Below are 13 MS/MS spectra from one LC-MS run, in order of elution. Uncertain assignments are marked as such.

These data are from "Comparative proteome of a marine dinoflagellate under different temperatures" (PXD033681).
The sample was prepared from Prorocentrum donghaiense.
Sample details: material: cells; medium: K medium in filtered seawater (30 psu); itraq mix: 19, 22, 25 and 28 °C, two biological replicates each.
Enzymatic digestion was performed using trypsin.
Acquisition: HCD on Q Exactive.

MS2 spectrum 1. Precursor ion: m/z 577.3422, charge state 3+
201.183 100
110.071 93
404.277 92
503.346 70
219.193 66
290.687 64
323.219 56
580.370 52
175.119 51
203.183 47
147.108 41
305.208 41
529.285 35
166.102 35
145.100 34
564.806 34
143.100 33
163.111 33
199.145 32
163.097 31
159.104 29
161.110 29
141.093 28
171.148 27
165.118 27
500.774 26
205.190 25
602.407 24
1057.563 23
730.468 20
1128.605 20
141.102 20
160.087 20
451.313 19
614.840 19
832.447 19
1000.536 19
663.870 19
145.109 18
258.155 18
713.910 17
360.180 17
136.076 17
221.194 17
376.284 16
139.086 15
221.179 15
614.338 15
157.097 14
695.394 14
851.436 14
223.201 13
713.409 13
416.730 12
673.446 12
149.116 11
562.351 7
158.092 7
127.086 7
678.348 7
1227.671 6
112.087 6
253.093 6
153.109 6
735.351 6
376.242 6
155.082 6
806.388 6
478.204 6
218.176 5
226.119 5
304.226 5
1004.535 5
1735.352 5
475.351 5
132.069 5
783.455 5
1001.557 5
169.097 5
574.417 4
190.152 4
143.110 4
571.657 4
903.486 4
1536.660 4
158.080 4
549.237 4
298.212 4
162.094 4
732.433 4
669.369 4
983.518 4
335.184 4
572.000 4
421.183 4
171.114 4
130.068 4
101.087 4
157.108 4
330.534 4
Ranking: not identified

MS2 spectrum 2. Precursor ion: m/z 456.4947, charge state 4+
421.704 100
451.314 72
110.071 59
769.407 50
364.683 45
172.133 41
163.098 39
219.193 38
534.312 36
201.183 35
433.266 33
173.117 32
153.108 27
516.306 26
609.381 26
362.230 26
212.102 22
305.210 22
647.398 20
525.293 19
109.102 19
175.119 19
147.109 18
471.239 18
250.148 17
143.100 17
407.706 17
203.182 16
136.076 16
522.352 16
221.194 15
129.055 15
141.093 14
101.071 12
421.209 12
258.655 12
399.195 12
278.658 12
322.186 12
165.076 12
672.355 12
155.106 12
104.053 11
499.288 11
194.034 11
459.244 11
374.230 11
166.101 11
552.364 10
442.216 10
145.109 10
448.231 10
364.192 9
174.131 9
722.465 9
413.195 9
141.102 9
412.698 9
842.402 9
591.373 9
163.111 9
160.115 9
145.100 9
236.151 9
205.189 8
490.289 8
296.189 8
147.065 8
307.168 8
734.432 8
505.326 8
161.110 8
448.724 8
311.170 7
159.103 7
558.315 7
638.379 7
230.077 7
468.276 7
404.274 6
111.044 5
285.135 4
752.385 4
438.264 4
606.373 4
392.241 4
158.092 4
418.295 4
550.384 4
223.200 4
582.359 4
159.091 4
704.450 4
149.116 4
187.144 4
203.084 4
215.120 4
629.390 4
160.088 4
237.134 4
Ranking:
  (+304.21)-GHGGN(+0.98)NVIPNVHFR 0.55
  (+304.21)-GHGGNN(+0.98)VIPNVHFR 0.45
Too few site-determining ions to place the modification firmly.
Peak labels (best match):
- 110.071: H immonium
- 158.092: y1-NH3+
- 175.119: y1+
- 230.077: internal-GGN(+0.98)
- 250.148: b2++
- 278.658: b3++
- 305.210: whole tag
- 307.168: b4++
- 311.170: internal-PNV
- 322.186: y2+
- 362.230: b1+
- 364.683: b5++
- 412.698: b6-H2O++
- 413.195: b6-NH3++
- 421.704: b6++
- 442.216: y3-NH3+
- 448.231: internal-PNVH
- 459.244: y3+
- 471.239: b7++
- 499.288: b2+
- 558.315: y4+
- 672.355: y5+
- 752.385: y6-NH3+
- 769.407: y6+
- 842.402: b6+

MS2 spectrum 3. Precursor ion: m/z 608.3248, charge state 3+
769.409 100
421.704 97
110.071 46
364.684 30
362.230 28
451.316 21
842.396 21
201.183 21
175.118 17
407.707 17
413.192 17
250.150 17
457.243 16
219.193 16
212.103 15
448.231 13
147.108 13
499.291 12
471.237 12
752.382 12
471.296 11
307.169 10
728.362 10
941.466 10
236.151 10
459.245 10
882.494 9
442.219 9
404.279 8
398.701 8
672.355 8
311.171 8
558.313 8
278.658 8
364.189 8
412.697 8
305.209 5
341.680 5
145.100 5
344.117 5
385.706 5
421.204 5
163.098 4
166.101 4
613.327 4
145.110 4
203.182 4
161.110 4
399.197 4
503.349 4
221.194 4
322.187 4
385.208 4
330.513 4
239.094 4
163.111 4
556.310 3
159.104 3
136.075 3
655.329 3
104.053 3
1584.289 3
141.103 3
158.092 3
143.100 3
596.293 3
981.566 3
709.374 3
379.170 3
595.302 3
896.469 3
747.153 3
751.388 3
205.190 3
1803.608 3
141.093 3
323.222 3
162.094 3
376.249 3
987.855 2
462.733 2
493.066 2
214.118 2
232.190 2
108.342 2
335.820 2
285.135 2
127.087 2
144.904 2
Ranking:
  (+304.21)-GHGGN(+0.98)NVIPNVHFR 0.85
  (+304.21)-GHGGNN(+0.98)VIPNVHFR 0.15
Too few site-determining ions to place the modification firmly.
Elemental formula: C73[13C]7H123N26[15N]O22; Intensity explained: 69%; Order not fixed by the main ion series: none
Peak labels (best match):
- 110.071: H immonium
- 158.092: y1-NH3+
- 175.118: y1+
- 212.103: internal-PN
- 214.118: internal-NV
- 250.150: b2++
- 278.658: b3++
- 285.135: internal-HF
- 305.209: whole tag
- 307.169: b4++
- 311.171: internal-PNV
- 322.187: y2+
- 344.117: internal-GGN(+0.98)N
- 362.230: b1+
- 364.684: b5++
- 385.208: y6++
- 412.697: b6-H2O++
- 413.192: b6-NH3++
- 421.704: b6++
- 442.219: y3-NH3+
- 448.231: internal-PNVH
- 459.245: y3+
- 462.733: b7-NH3++
- 471.237: b7++
- 471.296: a2+
- 499.291: b2+
- 556.310: b3+
- 558.313: y4+
- 613.327: b4+
- 655.329: y5-NH3+
- 672.355: y5+
- 728.362: b5+
- 751.388: b12++
- 752.382: y6-NH3+
- 769.409: y6+
- 842.396: b6+
- 882.494: y7+
- 941.466: b7+
- 981.566: y8+

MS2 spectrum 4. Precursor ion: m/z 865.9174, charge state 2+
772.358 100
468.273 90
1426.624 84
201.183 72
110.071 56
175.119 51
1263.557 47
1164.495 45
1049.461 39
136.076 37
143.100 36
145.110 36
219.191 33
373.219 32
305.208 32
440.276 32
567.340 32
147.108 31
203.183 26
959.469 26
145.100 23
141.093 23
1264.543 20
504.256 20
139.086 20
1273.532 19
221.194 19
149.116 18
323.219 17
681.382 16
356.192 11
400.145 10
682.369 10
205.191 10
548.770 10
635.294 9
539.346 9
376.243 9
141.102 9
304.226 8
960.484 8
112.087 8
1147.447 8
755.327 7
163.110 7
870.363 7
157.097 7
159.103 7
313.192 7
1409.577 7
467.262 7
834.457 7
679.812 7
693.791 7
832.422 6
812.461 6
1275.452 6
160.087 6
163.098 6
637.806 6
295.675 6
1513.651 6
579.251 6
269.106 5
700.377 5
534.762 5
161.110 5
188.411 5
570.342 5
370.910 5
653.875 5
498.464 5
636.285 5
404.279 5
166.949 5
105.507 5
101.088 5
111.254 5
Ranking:
  (+304.21)-YVNYN(+0.98)HMMPTR 0.85
  (+304.21)-YVN(+0.98)YNHMMPTR 0.15
Too few site-determining ions to place the modification firmly.
Elemental formula: C69[13C]7H115N20[15N]O21S2; Intensity explained: 46%; Order not fixed by the main ion series: Y4-N5, P9-T10
Peak labels (best match):
- 110.071: H immonium
- 112.087: R-NH3 immonium
- 136.076: Y immonium
- 175.119: y1+
- 269.106: internal-HM
- 356.192: y3-NH3+
- 373.219: y3+
- 400.145: internal-HMM
- 440.276: a1+
- 468.273: b1+
- 504.256: y4+
- 539.346: a2+
- 548.770: b6++
- 567.340: b2+
- 635.294: y5+
- 679.812: b8++
- 681.382: b3+
- 755.327: y6-NH3+
- 772.358: y6+
- 870.363: y7-NH3+
- 959.469: b5+
- 1147.447: y9-NH3+
- 1164.495: y9+
- 1263.557: y10+

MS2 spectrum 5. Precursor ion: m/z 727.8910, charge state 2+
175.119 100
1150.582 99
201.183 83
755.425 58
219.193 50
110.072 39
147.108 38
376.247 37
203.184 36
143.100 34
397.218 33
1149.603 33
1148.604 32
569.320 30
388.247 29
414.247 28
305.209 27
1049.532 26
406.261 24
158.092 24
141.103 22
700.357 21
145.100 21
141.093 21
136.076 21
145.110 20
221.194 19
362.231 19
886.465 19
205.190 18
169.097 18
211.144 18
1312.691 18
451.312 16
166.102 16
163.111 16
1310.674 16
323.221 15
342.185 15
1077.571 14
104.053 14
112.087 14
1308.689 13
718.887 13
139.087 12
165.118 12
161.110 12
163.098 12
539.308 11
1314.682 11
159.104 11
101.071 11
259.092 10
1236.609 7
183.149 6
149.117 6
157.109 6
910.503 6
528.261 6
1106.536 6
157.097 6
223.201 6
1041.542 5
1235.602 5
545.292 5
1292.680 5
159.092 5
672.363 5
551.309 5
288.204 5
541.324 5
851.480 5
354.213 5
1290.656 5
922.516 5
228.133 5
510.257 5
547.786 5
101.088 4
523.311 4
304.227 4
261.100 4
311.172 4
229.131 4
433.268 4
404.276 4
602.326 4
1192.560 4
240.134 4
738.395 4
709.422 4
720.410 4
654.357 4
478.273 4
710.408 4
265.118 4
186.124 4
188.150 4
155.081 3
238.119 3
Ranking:
  (+304.21)-TYMPLMPAAR 0.99
Elemental formula: C58[13C]7H107N16[15N]O16S2; Intensity explained: 29%; Termini: one end was not made by the enzyme; Order not fixed by the main ion series: P4-L5, P7-A9
Peak labels:
- 104.053: M immonium
- 112.087: R-NH3 immonium
- 136.076: Y immonium
- 157.109: y1-H2O+
- 158.092: y1-NH3+
- 175.119: y1+
- 229.131: y2-NH3+
- 240.134: internal-PAA
- 342.185: internal-MPL
- 397.218: y4-NH3+
- 406.261: b1+
- 414.247: y4+
- 528.261: y5-NH3+
- 541.324: a2+
- 545.292: y5+
- 551.309: b2-H2O+
- 569.320: b2+
- 718.887: precursor-H2O++
- 738.395: y7-NH3+
- 755.425: y7+
- 886.465: y8+
- 910.503: b5+
- 1041.542: b6+
- 1049.532: y9+

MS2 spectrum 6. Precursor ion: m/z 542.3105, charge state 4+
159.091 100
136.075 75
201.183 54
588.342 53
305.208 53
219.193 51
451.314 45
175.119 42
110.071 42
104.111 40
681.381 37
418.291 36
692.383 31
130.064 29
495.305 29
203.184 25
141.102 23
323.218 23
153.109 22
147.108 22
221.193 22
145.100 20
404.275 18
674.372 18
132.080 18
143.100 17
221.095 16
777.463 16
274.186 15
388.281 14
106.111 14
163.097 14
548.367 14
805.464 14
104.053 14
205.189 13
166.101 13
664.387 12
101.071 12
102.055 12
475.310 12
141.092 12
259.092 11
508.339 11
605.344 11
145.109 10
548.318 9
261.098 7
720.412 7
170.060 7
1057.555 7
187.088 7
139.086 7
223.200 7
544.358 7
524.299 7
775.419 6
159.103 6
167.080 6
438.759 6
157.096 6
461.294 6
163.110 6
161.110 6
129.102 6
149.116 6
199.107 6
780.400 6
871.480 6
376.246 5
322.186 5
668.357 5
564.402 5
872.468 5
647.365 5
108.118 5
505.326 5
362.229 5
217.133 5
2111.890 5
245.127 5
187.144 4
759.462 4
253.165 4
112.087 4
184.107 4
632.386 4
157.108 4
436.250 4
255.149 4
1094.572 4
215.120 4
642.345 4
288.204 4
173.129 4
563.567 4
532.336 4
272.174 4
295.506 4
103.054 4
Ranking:
  K(+304.21)DGSLWWLRPDGK(+304.21) 0.98
Elemental formula: C86[13C]14H156N26[15N]2O25; Intensity explained: 29%; Order not fixed by the main ion series: K1-G3, P10-D11
Peak labels:
- 112.087: R-NH3 immonium
- 159.091: W immonium
- 305.208: whole tag
- 438.759: y5++
- 451.314: y1+
- 495.305: y6++
- 508.339: y2+
- 588.342: y7++
- 605.344: b3+
- 642.345: internal-WWLR
- 664.387: a4+
- 674.372: b4-H2O+
- 681.381: y8++
- 692.383: b4+
- 720.412: y4+
- 805.464: b5+

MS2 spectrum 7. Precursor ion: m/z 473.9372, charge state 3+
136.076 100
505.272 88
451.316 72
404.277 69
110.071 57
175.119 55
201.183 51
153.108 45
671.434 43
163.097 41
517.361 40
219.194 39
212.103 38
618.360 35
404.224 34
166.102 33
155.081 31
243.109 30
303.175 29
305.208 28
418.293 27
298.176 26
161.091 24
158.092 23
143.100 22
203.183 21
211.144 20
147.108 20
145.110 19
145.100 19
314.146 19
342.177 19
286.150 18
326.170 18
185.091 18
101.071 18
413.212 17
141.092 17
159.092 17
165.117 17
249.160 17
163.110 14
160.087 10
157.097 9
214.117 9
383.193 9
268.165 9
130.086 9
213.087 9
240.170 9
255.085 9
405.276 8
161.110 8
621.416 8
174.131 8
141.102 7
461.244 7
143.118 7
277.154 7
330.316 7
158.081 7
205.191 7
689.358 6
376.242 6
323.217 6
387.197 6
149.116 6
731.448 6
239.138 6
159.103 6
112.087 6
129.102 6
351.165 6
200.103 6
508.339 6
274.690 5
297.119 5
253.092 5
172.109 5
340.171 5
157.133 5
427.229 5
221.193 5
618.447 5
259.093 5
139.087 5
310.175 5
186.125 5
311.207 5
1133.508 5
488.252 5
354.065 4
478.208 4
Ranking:
  VNQAIYLITTGAR 0.99
Elemental formula: C63H106N18O19; Intensity explained: 29%; Order not fixed by the main ion series: V1-N2, I5-Y6, G11-A12
Peak labels:
- 101.071: Q immonium
- 112.087: R-NH3 immonium
- 136.076: Y immonium
- 158.092: y1-NH3+
- 175.119: y1+
- 186.125: a2+
- 214.117: b2+
- 286.150: y3-NH3+
- 303.175: y3+
- 314.146: internal-NQA
- 342.177: b3+
- 387.197: y4-NH3+
- 404.224: y4+
- 413.212: b4+
- 427.229: internal-NQAI
- 488.252: y5-NH3+
- 505.272: y5+
- 618.360: y6+
- 689.358: b6+
- 731.448: y7+

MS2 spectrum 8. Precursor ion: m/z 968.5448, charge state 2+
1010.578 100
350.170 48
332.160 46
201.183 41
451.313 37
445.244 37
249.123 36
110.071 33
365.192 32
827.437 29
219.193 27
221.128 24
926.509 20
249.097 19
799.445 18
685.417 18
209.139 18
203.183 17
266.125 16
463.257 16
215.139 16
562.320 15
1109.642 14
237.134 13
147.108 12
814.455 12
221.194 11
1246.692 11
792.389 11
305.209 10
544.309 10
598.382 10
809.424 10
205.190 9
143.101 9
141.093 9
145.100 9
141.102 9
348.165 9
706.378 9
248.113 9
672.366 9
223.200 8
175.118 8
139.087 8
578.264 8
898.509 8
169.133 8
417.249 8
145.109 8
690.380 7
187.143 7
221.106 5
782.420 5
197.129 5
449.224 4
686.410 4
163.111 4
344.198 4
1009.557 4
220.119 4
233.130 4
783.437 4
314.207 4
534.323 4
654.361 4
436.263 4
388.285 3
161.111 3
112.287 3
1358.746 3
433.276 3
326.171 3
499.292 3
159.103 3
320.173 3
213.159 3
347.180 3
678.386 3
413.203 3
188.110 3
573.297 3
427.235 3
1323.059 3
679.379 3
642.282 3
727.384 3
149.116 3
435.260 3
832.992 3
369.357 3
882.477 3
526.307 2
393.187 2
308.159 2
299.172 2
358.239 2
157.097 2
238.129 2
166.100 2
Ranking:
  TFTLVQHVPVESFK(+304.21) 0.99
Elemental formula: C84[13C]7H142N21[15N]O24; Intensity explained: 66%; Order not fixed by the main ion series: T1-F2, P9-V10
Peak labels:
- 110.071: H immonium
- 169.133: internal-VP-CO
- 187.143: internal-TL-CO
- 197.129: internal-VP
- 209.139: internal-HV-CO
- 213.159: internal-LV
- 215.139: internal-TL
- 221.128: a2+
- 237.134: internal-HV
- 238.129: internal-QH-CO
- 249.123: b2+
- 266.125: internal-QH
- 305.209: whole tag
- 308.159: internal-PVE-H2O
- 314.207: internal-TLV
- 326.171: internal-PVE
- 332.160: b3-H2O+
- 350.170: b3+
- 365.192: internal-VQH
- 413.203: internal-PVES
- 435.260: a4+
- 445.244: b4-H2O+
- 451.313: y1+
- 463.257: b4+
- 534.323: a5+
- 544.309: b5-H2O+
- 562.320: b5+
- 598.382: y2+
- 672.366: b6-H2O+
- 679.379: y9-NH3++
- 685.417: y3+
- 690.380: b6+
- 799.445: a7+
- 809.424: b7-H2O+
- 814.455: y4+
- 827.437: b7+
- 898.509: a8+
- 926.509: b8+
- 1010.578: y6+
- 1109.642: y7+
- 1246.692: y8+

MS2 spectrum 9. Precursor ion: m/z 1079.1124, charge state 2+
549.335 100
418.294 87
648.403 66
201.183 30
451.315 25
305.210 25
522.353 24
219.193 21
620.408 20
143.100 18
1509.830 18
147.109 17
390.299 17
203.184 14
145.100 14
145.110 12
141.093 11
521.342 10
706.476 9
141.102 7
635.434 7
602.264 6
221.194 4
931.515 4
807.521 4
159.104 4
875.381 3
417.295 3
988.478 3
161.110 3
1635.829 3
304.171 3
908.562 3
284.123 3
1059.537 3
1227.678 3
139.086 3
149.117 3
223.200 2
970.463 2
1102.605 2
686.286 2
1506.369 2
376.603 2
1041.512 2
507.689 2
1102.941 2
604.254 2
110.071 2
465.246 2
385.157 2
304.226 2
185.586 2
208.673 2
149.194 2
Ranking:
  (+304.21)-IMVPADGNFTTAIAK(+304.21) 0.99
Elemental formula: C83[13C]14H161N23[15N]2O27S; Intensity explained: 66%; Termini: one end was not made by the enzyme; Order not fixed by the main ion series: P4-D6, G7-F9
Peak labels:
- 284.123: internal-PAD
- 305.210: whole tag
- 390.299: a1+
- 418.294: b1+
- 451.315: y1+
- 521.342: a2+
- 522.353: y2+
- 549.335: b2+
- 620.408: a3+
- 635.434: y3+
- 648.403: b3+
- 706.476: y4+
- 807.521: y5+
- 908.562: y6+
- 931.515: b6+
- 1509.830: y12+

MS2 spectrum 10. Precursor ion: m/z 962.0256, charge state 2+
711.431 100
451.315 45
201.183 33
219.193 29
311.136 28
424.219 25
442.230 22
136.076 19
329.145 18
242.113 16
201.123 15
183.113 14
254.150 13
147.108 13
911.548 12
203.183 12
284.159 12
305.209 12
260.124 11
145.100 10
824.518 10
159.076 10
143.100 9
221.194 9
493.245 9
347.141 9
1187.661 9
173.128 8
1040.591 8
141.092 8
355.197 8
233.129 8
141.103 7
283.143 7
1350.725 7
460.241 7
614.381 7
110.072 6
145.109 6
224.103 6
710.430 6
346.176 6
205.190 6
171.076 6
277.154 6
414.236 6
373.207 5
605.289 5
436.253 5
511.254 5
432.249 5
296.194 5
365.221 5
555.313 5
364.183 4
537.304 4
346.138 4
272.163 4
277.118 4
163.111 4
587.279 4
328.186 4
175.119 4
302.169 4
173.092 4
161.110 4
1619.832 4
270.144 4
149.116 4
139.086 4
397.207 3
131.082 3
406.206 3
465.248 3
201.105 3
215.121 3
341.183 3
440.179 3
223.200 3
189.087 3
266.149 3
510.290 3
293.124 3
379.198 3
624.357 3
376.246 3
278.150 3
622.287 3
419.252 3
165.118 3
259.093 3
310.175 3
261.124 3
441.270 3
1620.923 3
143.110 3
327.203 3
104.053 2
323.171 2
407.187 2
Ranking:
  ISATSIYFESLPYK(+304.21) 0.99
Elemental formula: C84[13C]7H139N18[15N]O26; Intensity explained: 44%; Order not fixed by the main ion series: I1-S2
Peak labels:
- 136.076: Y immonium
- 173.128: a2+
- 183.113: b2-H2O+
- 201.123: b2+
- 242.113: internal-SAT-H2O
- 254.150: b3-H2O+
- 260.124: internal-SAT
- 272.163: b3+
- 284.159: internal-TSI-H2O
- 302.169: internal-TSI
- 355.197: b4-H2O+
- 373.207: b4+
- 440.179: internal-YFE
- 442.230: b5-H2O+
- 451.315: y1+
- 460.241: b5+
- 511.254: internal-SIYF
- 555.313: b6-H2O+
- 614.381: y2+
- 711.431: y3+
- 824.518: y4+
- 911.548: y5+
- 1040.591: y6+
- 1187.661: y7+
- 1350.725: y8+

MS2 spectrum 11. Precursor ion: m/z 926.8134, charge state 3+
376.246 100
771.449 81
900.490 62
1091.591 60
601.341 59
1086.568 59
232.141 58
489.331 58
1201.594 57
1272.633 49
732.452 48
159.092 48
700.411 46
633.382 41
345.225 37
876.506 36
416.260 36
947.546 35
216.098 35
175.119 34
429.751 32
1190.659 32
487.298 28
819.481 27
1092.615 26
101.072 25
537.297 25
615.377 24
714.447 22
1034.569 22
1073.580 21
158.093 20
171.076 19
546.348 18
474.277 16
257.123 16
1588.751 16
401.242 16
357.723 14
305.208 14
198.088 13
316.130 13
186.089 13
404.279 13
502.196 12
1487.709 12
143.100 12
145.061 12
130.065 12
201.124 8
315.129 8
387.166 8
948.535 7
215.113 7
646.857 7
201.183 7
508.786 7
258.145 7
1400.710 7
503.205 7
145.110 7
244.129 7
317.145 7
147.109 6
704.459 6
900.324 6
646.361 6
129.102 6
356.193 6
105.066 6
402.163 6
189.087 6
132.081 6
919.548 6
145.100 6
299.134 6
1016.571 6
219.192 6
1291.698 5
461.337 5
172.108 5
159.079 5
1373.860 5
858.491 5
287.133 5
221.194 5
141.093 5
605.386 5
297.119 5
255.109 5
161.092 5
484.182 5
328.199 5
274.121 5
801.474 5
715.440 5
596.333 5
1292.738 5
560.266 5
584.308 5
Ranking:
  (+304.21)-AIGSASGANGVTSQADWEAVNAALGR as its M+1 isotope 0.65
  (+304.21)-AIGSASGAN(+0.98)GVTSQADWEAVNAALGR 0.25
The 1 Da shift has two readings: isotope or deamidation.
Peak labels (best match):
- 101.072: Q immonium
- 145.061: internal-GS
- 158.093: y1-NH3+
- 159.092: W immonium
- 161.092: internal-TS-CO
- 171.076: internal-TS-H2O
- 175.119: y1+
- 186.089: internal-AN
- 189.087: internal-TS
- 198.088: internal-SQ-H2O
- 201.124: internal-VT
- 215.113: y2-NH3+
- 216.098: internal-SQ
- 232.141: y2+
- 257.123: internal-NAA
- 258.145: internal-IGS
- 287.133: internal-SQA
- 299.134: internal-TSQ-H2O
- 315.129: internal-QAD
- 316.130: internal-WE
- 317.145: internal-TSQ
- 328.199: y3-NH3+
- 345.225: y3+
- 356.193: internal-AVNA
- 376.246: b1+
- 387.166: internal-WEA
- 402.163: internal-SQAD
- 416.260: y4+
- 461.337: a2+
- 487.298: y5+
- 489.331: b2+
- 502.196: internal-ADWE
- 546.348: b3+
- 584.308: y6-NH3+
- 601.341: y6+
- 615.377: b4-H2O+
- 633.382: b4+
- 700.411: y7+
- 771.449: y8+
- 900.490: y9+
- 1086.568: y10+
- 1201.594: y11+
- 1272.633: y12+
- 1400.710: y13+
- 1487.709: y14+
- 1588.751: y15+

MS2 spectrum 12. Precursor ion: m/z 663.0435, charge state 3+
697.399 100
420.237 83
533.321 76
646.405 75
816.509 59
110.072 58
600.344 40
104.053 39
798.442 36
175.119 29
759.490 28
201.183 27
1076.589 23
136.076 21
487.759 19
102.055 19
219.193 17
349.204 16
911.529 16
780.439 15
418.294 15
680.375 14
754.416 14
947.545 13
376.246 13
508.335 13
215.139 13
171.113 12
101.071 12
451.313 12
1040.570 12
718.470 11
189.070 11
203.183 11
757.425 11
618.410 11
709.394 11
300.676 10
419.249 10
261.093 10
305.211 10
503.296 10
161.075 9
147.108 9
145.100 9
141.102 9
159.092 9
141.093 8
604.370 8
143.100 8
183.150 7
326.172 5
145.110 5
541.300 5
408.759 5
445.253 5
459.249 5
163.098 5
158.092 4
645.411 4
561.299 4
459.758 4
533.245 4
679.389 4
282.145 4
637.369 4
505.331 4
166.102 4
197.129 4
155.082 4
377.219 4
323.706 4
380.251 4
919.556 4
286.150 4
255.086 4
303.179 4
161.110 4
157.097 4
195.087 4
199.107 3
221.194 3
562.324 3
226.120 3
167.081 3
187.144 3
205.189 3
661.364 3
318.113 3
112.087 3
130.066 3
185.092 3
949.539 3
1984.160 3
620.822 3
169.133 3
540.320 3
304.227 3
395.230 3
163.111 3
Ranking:
  (+304.21)-AWFAHGFFPIGK(+304.21) as its M+1 isotope 0.90
Elemental formula: C85[13C]14H140N22[15N]2O19; Intensity explained: 14%; Order not fixed by the main ion series: P9-I10
Peak labels:
- 110.072: H immonium
- 159.092: W immonium
- 305.211: whole tag
- 376.246: b1+
- 451.313: y1+
- 459.249: b5++
- 487.759: b6++
- 508.335: y2+
- 561.299: b7++
- 562.324: b2+
- 709.394: b3+
- 718.470: y4+
- 780.439: b4+

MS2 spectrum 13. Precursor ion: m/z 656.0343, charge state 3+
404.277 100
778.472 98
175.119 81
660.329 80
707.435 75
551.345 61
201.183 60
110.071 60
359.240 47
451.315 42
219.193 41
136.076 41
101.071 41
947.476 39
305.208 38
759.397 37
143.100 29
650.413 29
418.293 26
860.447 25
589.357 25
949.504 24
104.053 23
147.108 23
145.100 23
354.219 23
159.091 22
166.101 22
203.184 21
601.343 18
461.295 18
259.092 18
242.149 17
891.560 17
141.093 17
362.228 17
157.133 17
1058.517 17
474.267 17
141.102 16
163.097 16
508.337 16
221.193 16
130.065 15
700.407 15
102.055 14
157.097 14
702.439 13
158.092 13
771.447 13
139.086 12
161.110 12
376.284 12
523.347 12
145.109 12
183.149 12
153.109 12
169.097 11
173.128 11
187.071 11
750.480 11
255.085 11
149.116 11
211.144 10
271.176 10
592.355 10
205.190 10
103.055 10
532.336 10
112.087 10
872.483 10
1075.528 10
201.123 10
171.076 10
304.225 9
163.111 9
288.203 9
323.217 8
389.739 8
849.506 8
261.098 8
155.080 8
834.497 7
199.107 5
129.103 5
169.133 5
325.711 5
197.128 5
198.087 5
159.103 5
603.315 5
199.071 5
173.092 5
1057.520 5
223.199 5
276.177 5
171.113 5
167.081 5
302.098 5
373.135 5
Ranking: none found